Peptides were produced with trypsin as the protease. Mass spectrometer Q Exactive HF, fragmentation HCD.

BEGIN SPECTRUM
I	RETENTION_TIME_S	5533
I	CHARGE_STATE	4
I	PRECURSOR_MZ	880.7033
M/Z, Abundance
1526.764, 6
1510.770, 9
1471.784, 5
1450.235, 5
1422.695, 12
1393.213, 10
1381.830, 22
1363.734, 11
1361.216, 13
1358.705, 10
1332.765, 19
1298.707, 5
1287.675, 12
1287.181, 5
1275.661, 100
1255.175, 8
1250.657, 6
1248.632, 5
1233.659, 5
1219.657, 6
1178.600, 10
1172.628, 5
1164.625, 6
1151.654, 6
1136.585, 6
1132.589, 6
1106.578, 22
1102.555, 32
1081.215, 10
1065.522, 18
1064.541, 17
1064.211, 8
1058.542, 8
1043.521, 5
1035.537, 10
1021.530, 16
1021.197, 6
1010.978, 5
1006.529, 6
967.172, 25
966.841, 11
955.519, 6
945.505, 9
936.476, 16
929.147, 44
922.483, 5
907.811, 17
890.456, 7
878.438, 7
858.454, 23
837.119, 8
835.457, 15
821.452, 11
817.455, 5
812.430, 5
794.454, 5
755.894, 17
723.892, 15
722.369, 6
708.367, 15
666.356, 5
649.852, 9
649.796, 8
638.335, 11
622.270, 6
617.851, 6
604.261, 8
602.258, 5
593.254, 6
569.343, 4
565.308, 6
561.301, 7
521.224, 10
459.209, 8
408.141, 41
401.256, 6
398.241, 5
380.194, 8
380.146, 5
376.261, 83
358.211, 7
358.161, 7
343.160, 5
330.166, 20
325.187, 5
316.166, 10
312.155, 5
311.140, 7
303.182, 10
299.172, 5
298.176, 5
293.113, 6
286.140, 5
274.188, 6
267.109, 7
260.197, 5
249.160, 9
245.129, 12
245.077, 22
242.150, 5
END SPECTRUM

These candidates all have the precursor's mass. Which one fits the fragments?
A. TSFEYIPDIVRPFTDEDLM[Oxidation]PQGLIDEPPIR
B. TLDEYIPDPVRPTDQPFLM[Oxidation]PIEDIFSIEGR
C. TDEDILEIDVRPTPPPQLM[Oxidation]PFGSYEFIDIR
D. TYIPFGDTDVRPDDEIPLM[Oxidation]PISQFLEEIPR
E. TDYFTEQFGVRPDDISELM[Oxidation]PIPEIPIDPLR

Answer: B (TLDEYIPDPVRPTDQPFLM[Oxidation]PIEDIFSIEGR). b and y ions that find a matching peak: 1 for A, 21 for B, 0 for C, 0 for D and 1 for E.

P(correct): 0.85
Marked peaks:
561.301: y5
708.367: y6
821.452: y7
936.476: y8
1065.522: y9
1178.600: y10
1275.661: y11
638.335: y11(2+)
1422.695: y12
890.456: y15(2+)
1287.181: y22(2+)
858.454: y22(3+)
1393.213: y24(2+)
929.147: y24(3+)
966.841: y25(3+)
1021.197: y26(3+)
1064.211: y27(3+)
1102.555: y28(3+)
330.166: b3
459.209: b4
622.270: b5
1358.705: y12-CH4SO
1471.784: y13-CH4SO
312.155: b3-H2O
604.261: b5-H2O
358.161: internal-LDE
358.211: internal-PFL
408.141: internal-DEY
521.224: internal-LDEY
565.308: internal-PDPVR
666.356: internal-PVRPTD
967.172: y25(3+) M+1
1021.530: y26(3+) M+1
1064.541: y27(3+) M+1
1287.675: y22(2+) M+1